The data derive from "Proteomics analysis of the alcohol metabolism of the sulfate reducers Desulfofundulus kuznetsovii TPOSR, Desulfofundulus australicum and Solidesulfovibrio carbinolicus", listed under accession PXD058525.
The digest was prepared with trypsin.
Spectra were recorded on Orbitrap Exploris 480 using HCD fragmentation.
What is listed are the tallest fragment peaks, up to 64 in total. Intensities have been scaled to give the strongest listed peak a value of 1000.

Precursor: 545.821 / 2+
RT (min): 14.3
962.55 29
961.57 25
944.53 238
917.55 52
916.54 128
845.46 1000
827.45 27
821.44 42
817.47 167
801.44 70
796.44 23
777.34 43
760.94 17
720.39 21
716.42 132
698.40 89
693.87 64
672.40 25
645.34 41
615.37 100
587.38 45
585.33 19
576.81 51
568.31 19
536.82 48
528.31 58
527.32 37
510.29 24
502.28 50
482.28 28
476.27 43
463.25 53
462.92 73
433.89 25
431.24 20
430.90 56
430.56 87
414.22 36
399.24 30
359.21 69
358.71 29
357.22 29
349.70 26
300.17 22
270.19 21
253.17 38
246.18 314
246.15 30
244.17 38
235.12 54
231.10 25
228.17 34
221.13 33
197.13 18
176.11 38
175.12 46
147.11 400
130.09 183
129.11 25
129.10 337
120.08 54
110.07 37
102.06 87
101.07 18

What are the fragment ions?
m/z 845.46: b7
m/z 147.11: y1
m/z 129.10: y1-H2O
m/z 246.18: y2
m/z 944.53: b8
m/z 130.09: y1-NH3
m/z 817.47: a7
m/z 716.42: b6
m/z 916.54: a8
m/z 615.37: b5
m/z 698.40: b6-H2O
m/z 102.06: Imm-E
m/z 502.28: b4
m/z 536.82: parent-H2O++
m/z 587.38: a5
m/z 476.27: y4
m/z 821.44: y7
m/z 253.17: b2-NH3
m/z 414.22: b7-H2O++
m/z 228.17: y2-H2O
m/z 357.22: y3-H2O
m/z 358.71: b6++
m/z 827.45: b7-H2O
m/z 349.70: b6-H2O++
m/z 129.11: Imm-R
m/z 231.10: internal-TE
m/z 270.19: b2

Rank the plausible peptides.
LRTMITEVK (very high)

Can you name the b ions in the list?
b2, b4, b5, b6, b7 and b8.

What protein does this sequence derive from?
Transcriptional regulator (C3Y92_15755, A0A4P6HPC4, Solidesulfovibrio carbinolicus), residues 13 to 21.

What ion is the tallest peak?
m/z 845.46: b7, the first 7 residues (LRTMITE), charge 1+.